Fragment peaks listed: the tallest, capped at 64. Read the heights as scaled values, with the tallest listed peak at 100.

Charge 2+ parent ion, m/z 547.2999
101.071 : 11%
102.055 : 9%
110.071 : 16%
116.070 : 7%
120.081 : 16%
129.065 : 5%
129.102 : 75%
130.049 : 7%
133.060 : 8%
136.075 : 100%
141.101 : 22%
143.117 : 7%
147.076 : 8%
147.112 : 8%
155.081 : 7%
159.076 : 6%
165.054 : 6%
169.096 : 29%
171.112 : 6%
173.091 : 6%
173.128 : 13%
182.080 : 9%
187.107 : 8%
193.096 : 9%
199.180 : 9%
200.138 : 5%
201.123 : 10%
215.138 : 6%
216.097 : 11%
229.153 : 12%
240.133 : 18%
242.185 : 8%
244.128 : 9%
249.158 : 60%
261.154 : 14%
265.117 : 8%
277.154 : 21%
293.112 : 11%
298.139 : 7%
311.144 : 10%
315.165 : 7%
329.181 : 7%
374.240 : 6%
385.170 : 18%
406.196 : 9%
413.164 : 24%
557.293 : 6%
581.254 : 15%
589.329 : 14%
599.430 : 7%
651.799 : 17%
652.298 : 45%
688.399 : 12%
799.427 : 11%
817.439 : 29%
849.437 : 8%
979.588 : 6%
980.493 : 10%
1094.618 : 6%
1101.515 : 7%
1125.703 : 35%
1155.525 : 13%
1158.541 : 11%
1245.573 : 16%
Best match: LYEVSQLKN, 0.99
Modifications: none
Theoretical neutral mass: 1092.5815 Da
Share of listed intensity explained: 35%
Bonds covered: 7 of 8
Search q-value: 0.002
Species: Mus musculus
Order not shown by the fragments: S5-Q6
Ion assignments: Imm-Y 136.075; a2 249.158; y7 817.439; b2 277.154; y5 589.329; y2 261.154; y6 688.399; Imm-Q 101.071; y7-H2O 799.427; y8 980.493; b3 406.196; Imm-E 102.055; y2-NH3 244.128; y1 133.060; internal SQL 329.181; internal VSQ 315.165; y3 374.240

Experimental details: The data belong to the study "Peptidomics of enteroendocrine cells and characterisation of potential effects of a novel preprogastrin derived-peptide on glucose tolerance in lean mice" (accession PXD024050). The sample material stems from Mus musculus. The spectra come from peptides that were not subjected to protease digestion. Measured on Q Exactive.